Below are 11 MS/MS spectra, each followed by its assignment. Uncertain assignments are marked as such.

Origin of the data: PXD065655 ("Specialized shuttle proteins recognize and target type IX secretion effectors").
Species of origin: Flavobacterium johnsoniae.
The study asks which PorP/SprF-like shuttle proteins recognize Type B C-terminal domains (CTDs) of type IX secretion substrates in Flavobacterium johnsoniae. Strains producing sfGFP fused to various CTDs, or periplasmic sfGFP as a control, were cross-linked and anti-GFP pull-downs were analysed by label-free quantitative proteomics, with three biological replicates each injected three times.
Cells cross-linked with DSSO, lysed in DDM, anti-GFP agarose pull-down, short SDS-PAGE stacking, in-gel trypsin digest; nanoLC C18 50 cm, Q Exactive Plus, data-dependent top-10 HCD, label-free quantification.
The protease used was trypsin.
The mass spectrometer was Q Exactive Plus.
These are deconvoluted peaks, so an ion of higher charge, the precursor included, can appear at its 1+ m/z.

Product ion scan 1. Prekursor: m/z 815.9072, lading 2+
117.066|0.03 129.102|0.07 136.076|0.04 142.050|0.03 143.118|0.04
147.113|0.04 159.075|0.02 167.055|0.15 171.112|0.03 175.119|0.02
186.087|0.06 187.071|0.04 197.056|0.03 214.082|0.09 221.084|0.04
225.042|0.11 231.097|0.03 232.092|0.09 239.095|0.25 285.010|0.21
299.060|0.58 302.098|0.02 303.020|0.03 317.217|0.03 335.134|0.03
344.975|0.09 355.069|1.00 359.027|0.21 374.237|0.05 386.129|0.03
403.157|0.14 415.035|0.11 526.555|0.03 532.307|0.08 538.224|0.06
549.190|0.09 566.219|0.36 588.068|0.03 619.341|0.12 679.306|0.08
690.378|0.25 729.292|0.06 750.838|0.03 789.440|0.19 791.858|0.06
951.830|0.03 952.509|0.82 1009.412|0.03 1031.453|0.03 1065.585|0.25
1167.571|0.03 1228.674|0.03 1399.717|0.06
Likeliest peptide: [+57.0215]-SSGNYIYVASGTGGLK
How sure: 0.65
Fragment ions: 952.509 -> y10, 566.219 -> b5, 1065.585 -> y11, 690.378 -> y8, 789.440 -> y9, 403.157 -> b4, 619.341 -> y7, 214.082 -> b2-18, 232.092 -> b2, 549.190 -> b5-17, 532.307 -> y6, 679.306 -> b6, 129.102 -> y1-18, 538.224 -> a5, 1399.717 -> y14, 374.237 -> y4, 147.113 -> y1, 136.076 -> imm Y, 143.118 -> int. VA-28, 171.112 -> int. VA, 386.129 -> b4-17, 317.217 -> y3, 335.134 -> int. GNY, 117.066 -> a1, 159.075 -> int. AS

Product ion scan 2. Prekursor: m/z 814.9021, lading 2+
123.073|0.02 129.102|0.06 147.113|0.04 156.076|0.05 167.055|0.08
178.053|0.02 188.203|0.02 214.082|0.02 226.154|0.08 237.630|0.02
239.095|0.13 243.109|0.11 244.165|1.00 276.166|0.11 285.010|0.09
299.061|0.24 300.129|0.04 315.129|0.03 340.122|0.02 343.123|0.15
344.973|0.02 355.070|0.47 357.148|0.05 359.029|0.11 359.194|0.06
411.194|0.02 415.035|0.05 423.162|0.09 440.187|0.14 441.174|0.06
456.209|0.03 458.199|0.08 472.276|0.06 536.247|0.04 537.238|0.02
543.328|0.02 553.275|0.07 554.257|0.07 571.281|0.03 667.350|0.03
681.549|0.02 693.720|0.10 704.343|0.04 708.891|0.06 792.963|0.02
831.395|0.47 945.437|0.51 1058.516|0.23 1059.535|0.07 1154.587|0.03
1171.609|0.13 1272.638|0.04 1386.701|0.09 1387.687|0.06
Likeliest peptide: [+57.0215]-ANGGTLINPNTQDTR
How sure: 0.70
Fragment ions: 945.437 -> y8, 831.395 -> y7, 1058.516 -> y9, 440.187 -> b5-18, 1171.609 -> y10, 243.109 -> b2, 276.166 -> y2, 1386.701 -> y13, 458.199 -> b5, 553.275 -> b6-18, 554.257 -> b6-17, 441.174 -> b5-17, 357.148 -> b4, 1272.638 -> y11, 300.129 -> b3, 1154.587 -> y10-17, 571.281 -> b6, 667.350 -> b7-17, 340.122 -> b4-17

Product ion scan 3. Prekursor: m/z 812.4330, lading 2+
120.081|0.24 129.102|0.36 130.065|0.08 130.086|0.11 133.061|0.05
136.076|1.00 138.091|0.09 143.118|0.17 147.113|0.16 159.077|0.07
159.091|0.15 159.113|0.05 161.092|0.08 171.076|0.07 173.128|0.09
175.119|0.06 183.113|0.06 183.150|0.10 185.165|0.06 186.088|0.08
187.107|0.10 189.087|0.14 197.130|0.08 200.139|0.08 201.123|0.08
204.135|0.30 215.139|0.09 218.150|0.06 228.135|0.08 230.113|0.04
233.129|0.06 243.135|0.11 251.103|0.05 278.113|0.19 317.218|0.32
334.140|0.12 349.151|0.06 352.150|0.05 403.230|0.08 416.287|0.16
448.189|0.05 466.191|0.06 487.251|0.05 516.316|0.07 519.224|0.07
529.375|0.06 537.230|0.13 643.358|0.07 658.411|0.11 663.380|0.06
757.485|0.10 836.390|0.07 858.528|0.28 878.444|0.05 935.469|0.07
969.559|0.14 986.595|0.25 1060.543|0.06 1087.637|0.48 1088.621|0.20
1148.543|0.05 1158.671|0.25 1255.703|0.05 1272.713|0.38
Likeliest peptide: unknown

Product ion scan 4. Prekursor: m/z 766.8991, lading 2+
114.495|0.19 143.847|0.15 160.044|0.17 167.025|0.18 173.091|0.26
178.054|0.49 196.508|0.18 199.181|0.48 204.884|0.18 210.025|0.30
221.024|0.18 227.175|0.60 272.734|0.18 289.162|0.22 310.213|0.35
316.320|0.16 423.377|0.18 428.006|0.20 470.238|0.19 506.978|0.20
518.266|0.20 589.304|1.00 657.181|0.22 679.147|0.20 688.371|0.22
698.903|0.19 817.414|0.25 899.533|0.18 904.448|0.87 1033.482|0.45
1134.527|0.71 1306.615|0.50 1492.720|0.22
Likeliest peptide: unassigned

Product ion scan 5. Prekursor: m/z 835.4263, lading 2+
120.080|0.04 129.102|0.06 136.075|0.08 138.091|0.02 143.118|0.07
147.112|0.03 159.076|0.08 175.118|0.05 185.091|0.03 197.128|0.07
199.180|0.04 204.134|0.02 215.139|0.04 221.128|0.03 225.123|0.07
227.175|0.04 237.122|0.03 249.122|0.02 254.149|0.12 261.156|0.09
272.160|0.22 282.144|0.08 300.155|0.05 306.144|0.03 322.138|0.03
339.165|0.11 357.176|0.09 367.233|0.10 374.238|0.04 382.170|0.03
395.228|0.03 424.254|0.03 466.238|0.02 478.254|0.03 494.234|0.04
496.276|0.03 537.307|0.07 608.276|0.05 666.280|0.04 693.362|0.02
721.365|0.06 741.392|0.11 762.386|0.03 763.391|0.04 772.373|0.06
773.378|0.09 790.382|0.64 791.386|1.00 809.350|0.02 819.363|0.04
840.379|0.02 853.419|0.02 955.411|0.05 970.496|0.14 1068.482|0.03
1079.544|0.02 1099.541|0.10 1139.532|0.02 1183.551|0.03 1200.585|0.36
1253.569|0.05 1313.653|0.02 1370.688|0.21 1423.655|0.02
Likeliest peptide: E[+57.0215]LGITETQGFYINK
How sure: 0.50
Other contenders: [+57.0215]-ELGITETQGFYINK, probability 0.20
Fragment ions (first sequence): 1200.585 -> y10, 272.160 -> a2, 1370.688 -> y12, 970.496 -> y8, 339.165 -> b3-18, 741.392 -> y6, 1099.541 -> y9, 261.156 -> y2, 357.176 -> b3, 282.144 -> b2-18, 159.076 -> a1, 136.075 -> imm Y, 537.307 -> y4, 129.102 -> y1-18, 300.155 -> b2, 374.238 -> y3, 120.080 -> imm F, 147.112 -> y1, 1183.551 -> y10-17

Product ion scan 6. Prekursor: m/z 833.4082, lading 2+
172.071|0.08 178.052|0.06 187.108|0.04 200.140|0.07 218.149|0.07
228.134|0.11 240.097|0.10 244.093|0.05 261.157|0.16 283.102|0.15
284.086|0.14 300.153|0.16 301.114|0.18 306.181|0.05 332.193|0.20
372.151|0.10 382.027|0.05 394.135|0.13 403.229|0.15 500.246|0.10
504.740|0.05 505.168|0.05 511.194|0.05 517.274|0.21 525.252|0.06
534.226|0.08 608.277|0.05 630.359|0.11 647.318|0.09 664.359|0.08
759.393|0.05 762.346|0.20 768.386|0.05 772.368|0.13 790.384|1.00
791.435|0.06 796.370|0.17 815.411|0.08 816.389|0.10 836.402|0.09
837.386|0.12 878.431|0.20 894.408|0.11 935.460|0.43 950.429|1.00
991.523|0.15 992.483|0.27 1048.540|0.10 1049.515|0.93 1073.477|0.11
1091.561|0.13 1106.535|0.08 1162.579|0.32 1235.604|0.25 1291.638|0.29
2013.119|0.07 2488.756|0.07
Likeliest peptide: SARSFSDGLAAVENGGK
How sure: 0.30
Fragment ions: 1162.579 -> b12, 1291.638 -> b13, 992.483 -> b10, 261.157 -> y3, 187.108 -> y2-17

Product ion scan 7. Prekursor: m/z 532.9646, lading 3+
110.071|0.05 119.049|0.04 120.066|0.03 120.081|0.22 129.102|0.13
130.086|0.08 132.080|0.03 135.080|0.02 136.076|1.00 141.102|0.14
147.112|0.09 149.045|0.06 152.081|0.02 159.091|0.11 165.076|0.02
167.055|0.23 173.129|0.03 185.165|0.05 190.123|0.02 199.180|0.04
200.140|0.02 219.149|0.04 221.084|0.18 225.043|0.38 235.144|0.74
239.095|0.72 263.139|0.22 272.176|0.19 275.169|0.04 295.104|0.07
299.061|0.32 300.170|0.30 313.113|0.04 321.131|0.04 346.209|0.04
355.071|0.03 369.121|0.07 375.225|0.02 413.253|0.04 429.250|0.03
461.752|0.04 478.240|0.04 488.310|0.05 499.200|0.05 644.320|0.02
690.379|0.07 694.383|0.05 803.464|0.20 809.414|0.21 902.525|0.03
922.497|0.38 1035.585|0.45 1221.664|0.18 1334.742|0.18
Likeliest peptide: YVLWLIDK[+57.0215]YAGAK
How sure: 0.50
Other contenders: YVLWIIDK[+57.0215]YAGAK, probability 0.15; YVLWLID[+57.0215]KYAGAK, probability 0.10
Fragment ions (first sequence): 136.076 -> imm Y, 235.144 -> a2, 1035.585 -> y9, 922.497 -> y8, 300.170 -> int. LW, 263.139 -> b2, 809.414 -> y7, 272.176 -> int. LW-28, 1221.664 -> y10, 1334.742 -> y11, 129.102 -> y1-18, 159.091 -> imm W, 147.112 -> y1, 130.086 -> y1-17, 690.379 -> b11(2+), 694.383 -> y6, 346.209 -> y4, 461.752 -> y8(2+), 413.253 -> int. LWL, 275.169 -> y3, 200.140 -> y2-18

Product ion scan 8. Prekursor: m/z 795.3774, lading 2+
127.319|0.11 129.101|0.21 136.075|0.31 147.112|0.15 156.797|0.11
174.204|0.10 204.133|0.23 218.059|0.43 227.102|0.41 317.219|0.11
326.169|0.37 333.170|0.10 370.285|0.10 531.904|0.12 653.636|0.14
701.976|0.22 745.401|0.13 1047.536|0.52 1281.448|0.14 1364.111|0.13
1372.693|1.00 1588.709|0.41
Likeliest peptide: GC[+57.0215]PEVSSQALED[+57.0215]LK
How sure: 0.15
Other contenders: GC[+57.0215]PEVSSQALE[+57.0215]DLK, probability 0.15
Fragment ions (first sequence): 1372.693 -> y12, 1047.536 -> y9, 218.059 -> b2, 326.169 -> int. PEV, 129.101 -> y1-18, 147.112 -> y1, 745.401 -> y6

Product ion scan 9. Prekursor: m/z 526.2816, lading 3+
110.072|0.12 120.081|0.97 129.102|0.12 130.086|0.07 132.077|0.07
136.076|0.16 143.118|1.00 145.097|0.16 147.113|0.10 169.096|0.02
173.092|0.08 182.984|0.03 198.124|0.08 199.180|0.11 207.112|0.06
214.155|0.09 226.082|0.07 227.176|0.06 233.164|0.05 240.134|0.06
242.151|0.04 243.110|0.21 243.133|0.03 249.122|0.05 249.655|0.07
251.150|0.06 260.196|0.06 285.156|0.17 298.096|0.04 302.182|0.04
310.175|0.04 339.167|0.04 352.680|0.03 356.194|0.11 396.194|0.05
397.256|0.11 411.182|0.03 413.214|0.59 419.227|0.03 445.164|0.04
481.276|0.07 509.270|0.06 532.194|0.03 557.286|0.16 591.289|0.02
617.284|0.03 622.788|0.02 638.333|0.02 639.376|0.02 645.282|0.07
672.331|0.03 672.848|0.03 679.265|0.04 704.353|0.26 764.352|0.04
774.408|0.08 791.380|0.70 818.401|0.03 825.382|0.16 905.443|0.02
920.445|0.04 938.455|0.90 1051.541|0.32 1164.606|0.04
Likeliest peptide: [+57.0215]-LNQIIFSFC[+57.0215]HLK
How sure: 0.75
Fragment ions: 143.118 -> a1, 120.081 -> imm F, 938.455 -> y7, 791.380 -> y6, 413.214 -> b3, 1051.541 -> y8, 704.353 -> y5, 243.110 -> int. NQ, 285.156 -> b2, 557.286 -> y4, 129.102 -> y1-18, 110.072 -> imm H, 199.180 -> int. II-28, 356.194 -> int. NQI, 397.256 -> y3, 147.113 -> y1, 214.155 -> int. QI-28, 130.086 -> y1-17, 251.150 -> int. HL, 227.176 -> int. II, 260.196 -> y2, 509.270 -> b4-17, 396.194 -> y6(2+), 298.096 -> int. C[+57.0215]H, 445.164 -> int. FC[+57.0215]H, 242.151 -> int. QI, 920.445 -> y7-18, 532.194 -> int. SFC[+57.0215]H, 411.182 -> int. C[+57.0215]HL, 352.680 -> y5(2+), 639.376 -> b5, 638.333 -> y10-17(2+)

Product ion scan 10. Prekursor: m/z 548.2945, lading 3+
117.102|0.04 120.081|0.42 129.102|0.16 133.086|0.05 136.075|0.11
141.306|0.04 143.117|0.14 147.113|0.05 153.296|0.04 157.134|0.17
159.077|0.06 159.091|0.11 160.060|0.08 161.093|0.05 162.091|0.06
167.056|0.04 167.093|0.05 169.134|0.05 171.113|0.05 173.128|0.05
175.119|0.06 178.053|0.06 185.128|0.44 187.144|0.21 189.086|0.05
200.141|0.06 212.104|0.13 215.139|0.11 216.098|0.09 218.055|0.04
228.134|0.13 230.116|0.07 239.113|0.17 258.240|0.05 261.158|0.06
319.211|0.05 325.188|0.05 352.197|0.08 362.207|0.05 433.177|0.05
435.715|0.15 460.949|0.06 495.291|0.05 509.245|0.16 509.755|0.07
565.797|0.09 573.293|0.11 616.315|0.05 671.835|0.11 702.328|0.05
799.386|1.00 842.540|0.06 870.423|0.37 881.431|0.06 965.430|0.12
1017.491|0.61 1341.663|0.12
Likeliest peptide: IAVQTIFAPEH[+57.0215]GFR
How sure: 0.70
Fragment ions: 799.386 -> y6, 1017.491 -> y8, 185.128 -> b2, 120.081 -> imm F, 870.423 -> y7, 187.144 -> int. TI-28, 157.134 -> a2, 509.245 -> y8(2+), 435.715 -> y7(2+), 143.117 -> int. AV-28, 228.134 -> int. VQ, 1341.663 -> y11-18, 573.293 -> y4, 215.139 -> int. TI, 671.835 -> y11-17(2+), 261.158 -> int. IF, 175.119 -> y1, 200.141 -> int. VQ-28, 495.291 -> b5-18, 616.315 -> y10(2+), 702.328 -> y5, 171.113 -> int. AV, 362.207 -> int. TIF

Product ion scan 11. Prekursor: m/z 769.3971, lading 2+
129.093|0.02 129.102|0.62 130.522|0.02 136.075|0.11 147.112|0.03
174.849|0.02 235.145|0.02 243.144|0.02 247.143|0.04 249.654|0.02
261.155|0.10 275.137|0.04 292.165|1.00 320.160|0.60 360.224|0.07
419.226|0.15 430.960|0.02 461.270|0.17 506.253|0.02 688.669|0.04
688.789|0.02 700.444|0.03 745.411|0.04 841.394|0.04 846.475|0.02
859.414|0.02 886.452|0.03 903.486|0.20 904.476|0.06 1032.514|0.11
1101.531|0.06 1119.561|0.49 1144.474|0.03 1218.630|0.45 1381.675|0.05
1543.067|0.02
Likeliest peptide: [+57.0215]-VYVSEGTGNITVNK
How sure: 0.80
Fragment ions: 292.165 -> a2, 129.102 -> a1, 320.160 -> b2, 1119.561 -> y11, 1218.630 -> y12, 903.486 -> y9, 461.270 -> y4, 419.226 -> b3, 136.075 -> imm Y, 1032.514 -> y10, 261.155 -> y2, 360.224 -> y3, 1381.675 -> y13, 745.411 -> y7, 886.452 -> y9-17, 147.112 -> y1, 846.475 -> y8, 506.253 -> b4, 243.144 -> y2-18